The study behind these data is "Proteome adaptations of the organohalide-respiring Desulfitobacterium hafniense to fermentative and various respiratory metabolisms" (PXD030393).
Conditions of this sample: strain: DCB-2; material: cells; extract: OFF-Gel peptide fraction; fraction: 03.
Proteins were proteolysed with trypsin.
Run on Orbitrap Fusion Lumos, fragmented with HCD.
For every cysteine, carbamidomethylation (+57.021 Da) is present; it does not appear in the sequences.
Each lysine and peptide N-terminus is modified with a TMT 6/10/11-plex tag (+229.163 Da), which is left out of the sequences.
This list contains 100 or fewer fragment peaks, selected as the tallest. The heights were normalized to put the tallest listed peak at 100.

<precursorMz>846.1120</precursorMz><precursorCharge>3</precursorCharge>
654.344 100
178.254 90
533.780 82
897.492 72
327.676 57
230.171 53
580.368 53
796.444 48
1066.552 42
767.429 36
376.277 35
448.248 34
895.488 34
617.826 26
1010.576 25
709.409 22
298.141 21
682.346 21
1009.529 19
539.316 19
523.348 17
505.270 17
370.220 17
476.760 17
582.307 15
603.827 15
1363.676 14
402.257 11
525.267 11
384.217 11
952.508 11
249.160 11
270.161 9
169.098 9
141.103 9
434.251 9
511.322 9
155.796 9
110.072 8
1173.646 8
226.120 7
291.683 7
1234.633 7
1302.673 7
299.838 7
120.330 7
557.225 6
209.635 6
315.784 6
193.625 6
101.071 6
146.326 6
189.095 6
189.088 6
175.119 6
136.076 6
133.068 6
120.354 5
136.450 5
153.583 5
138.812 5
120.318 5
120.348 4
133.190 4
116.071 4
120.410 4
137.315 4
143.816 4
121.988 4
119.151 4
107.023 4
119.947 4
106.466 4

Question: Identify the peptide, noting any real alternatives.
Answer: {"ATHDIQGGGPAEYITSEGFK": "firm"}

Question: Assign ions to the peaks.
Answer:
mz,ion
101.071,Q immonium
110.072,H immonium
136.076,Y immonium
141.103,internal PA-CO
169.098,internal PA
189.088,internal TS
226.120,internal GPA
230.171,tag ion
270.161,b3++
298.141,internal PAE
327.676,b4++
376.277,y1
384.217,b5++
402.257,b2
448.248,b6++
476.760,b7++
505.270,b8++
511.322,a3
523.348,y2
525.267,b9-NH3++
533.780,b9++
539.316,b3
580.368,y3
582.307,b10++
617.826,b11++
654.344,b4
682.346,b12++
709.409,y4
767.429,b5
796.444,y5
895.488,b6
897.492,y6
952.508,b7
1009.529,b8
1010.576,y7
1066.552,b9
1173.646,y8
1234.633,b11
1302.673,y9
1363.676,b12

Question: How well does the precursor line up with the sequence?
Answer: By calculation the m/z is 846.1076, which means an error of +5.1 ppm.

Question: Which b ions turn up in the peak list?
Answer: b2, b3, b4, b5, b6, b7, b8, b9, b10, b11 and b12.